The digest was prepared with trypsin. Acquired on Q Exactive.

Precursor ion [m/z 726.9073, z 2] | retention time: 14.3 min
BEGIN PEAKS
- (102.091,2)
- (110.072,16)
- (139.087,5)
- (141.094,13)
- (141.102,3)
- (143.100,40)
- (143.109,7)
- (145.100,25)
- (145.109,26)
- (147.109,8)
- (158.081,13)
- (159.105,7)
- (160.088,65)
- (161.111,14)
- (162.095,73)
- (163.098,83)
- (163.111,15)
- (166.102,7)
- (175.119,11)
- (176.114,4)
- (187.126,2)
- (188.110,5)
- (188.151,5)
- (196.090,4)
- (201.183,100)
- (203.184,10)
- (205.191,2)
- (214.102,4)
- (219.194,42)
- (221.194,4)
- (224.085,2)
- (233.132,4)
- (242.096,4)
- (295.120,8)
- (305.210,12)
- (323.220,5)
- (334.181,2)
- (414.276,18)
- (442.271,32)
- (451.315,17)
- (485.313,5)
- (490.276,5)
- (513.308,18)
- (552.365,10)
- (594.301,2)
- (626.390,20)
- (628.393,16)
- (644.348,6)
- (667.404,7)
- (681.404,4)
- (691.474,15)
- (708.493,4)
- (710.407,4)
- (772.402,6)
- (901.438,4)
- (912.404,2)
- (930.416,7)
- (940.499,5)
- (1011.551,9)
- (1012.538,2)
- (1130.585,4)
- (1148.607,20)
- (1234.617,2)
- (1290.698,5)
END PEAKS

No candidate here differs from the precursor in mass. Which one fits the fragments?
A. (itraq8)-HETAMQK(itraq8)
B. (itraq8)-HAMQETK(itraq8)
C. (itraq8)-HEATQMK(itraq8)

B, (itraq8)-HAMQETK(itraq8). Totals of matched b and y ions: 4 for A, 10 for B and 4 for C.

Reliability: high
Fragment annotation: 110.072 [immonium H]; 305.210 [intact tag]; 414.276 [a1]; 442.271 [b1]; 451.315 [y1]; 485.313 [a2]; 513.308 [b2]; 552.365 [y2]; 644.348 [b3]; 681.404 [y3]; 772.402 [b4]; 901.438 [b5]; 940.499 [y5]; 1011.551 [y6]